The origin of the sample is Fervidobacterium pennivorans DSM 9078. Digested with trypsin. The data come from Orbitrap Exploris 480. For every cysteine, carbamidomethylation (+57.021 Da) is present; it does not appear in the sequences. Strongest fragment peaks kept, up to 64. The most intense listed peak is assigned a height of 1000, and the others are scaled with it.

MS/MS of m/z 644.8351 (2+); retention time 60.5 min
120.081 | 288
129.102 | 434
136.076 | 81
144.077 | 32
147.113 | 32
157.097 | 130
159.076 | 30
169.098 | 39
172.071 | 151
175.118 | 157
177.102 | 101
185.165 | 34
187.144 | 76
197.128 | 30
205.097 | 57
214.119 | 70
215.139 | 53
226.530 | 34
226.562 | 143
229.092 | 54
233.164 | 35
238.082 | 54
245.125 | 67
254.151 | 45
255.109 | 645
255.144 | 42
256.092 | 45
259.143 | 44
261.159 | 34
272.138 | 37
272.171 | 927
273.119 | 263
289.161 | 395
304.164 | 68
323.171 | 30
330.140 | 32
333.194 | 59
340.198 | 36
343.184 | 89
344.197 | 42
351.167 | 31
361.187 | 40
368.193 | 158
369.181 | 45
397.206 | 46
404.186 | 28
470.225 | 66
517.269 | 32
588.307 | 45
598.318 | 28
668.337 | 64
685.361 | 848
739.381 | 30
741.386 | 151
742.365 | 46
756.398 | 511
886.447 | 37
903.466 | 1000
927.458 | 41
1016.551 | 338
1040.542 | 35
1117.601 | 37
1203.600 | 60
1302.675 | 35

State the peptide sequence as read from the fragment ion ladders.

In neutral form, the 2+ precursor at m/z 644.8351 has a mass of 1287.656 Da.

The y series is read from the C-terminus and starts from water plus a proton (19.018):
y1 175.118: +156.100 = R
y2 289.161: +114.043 = N
y3 404.186: +115.025 = D
y4 517.269: +113.083 = L/I
y5 588.307: +71.038 = A
y6 685.361: +97.054 = P
y7 756.398: +71.037 = A
y8 903.466: +147.068 = F
y9 1016.551: +113.085 = L/I
y10 1117.601: +101.050 = T
From the final y ion to the full peptide (MH+): 171.06 = possibly G + N

b ladder from the N-terminus, baseline proton = 1.007:
b2 172.071: +171.064 = possibly G + N
b3 273.119: +101.048 = T

Together the steps give [171.064 Da]TLFAPALDNR, with each open stretch written as its mass. Read L as L or I.

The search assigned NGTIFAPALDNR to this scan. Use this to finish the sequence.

NG weighs 171.064, for the gap of 171.064.
Total: 1287.657 Da calculated, 1287.656 Da from the precursor.

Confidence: 99%
Interpreted peaks: 120.08 -> imm(F), 144.08 -> a(2), 159.08 -> int(GT), 169.10 -> int(AP), 172.07 -> b(2), 175.12 -> y(1), 187.14 -> int(TI-CO), 197.13 -> int(TI-H2O), 215.14 -> int(TI), 233.16 -> int(IF-CO), 245.13 -> a(3), 255.11 -> b(3)-H2O, 256.09 -> b(3)-NH3, 261.16 -> int(IF), 272.14 -> y(2)-NH3, 273.12 -> b(3), 289.16 -> y(2), 343.18 -> y(6) 2+, 368.19 -> b(4)-H2O, 397.21 -> int(PALD), 404.19 -> y(3), 517.27 -> y(4), 588.31 -> y(5), 668.34 -> y(6)-NH3, 685.36 -> y(6), 756.40 -> y(7), 886.45 -> y(8)-NH3, 903.47 -> y(8), 1016.55 -> y(9), 1117.60 -> y(10)